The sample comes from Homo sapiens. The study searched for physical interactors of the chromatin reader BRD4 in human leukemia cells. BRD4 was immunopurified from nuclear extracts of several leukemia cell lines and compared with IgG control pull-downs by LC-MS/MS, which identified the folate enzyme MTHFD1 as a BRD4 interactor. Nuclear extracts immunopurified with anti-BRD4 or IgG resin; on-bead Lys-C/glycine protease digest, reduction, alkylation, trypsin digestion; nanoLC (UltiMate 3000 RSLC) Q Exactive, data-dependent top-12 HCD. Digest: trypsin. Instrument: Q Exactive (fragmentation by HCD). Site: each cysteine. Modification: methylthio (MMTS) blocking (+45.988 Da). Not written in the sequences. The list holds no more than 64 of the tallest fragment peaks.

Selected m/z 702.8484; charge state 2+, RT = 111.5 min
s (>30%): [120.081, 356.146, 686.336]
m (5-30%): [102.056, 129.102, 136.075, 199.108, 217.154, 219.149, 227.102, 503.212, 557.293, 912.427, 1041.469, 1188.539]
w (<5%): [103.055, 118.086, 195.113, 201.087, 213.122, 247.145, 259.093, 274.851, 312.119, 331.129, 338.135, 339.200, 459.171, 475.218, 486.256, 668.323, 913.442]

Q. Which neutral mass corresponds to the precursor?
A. Result 1403.682 Da; calc: (m/z − 1.00728) × 2.

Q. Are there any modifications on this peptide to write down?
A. No, nothing to report.

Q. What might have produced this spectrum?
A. KVEEAEPEEFVV [firm]

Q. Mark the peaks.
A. [(102.056, "imm. E"), (118.086, "y1"), (120.081, "imm. F"), (199.108, "internal-EP-CO"), (201.087, "internal-EA"), (217.154, "y2"), (219.149, "internal-FV-CO"), (227.102, "internal-EP"), (247.145, "internal-FV"), (259.093, "internal-EE"), (338.135, "internal-EPE-H2O"), (339.200, "b3-H2O"), (356.146, "internal-EPE"), (459.171, "internal-EEAE"), (486.256, "b4"), (503.212, "internal-PEEF"), (557.293, "b5"), (668.323, "b6-H2O"), (686.336, "b6"), (912.427, "b8"), (1041.469, "b9"), (1188.539, "b10")]